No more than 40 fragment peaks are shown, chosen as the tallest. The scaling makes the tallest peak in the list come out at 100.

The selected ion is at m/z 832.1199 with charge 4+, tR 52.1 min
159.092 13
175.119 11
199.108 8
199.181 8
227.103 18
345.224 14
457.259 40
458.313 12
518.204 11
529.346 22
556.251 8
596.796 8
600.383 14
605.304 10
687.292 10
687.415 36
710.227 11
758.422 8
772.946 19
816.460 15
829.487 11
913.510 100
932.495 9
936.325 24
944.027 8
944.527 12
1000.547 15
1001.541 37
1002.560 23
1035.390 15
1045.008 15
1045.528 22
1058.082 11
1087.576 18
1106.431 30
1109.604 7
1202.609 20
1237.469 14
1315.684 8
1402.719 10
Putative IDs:
1. SSSEGM(+15.99)DPEVAMPSWANMSLDSSPESAALAVR	0.99
Mods: oxidation on M6 | Molecular formula: C137H217N37O53S3 | Mass error: -2.4 ppm | Share of listed intensity explained: 71% | Protein match: 1-acylglycerol-3-phosphate O-acyltransferase PNPLA3 (PNPLA3, Q9NST1) | Residues: 264-295 | Organism: Homo sapiens | Measured neutral mass: 3324.450 Da
Annotated peaks: 175.12 (y1) | 345.22 (y3) | 458.31 (y4) | 529.35 (y5) | 600.38 (y6) | 687.42 (y7) | 816.46 (y8) | 913.51 (y9) | 457.26 (y9(2+)) | 1000.55 (y10) | 1087.58 (y11) | 1202.61 (y12) | 1315.68 (y13) | 1402.72 (y14) | 1045.01 (y20(2+)) | 710.23 (b7) | 936.33 (b9) | 1035.39 (b10) | 1106.43 (b11) | 1237.47 (b12) | 199.11 (int. PE-CO) | 227.10 (int. PE) | 556.25 (int. PSWAN) | 687.29 (int. PSWANM) | 159.09 (Imm-W)

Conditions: Origin (species): Homo sapiens. Digestion enzyme: trypsin. Ions fragmented via HCD.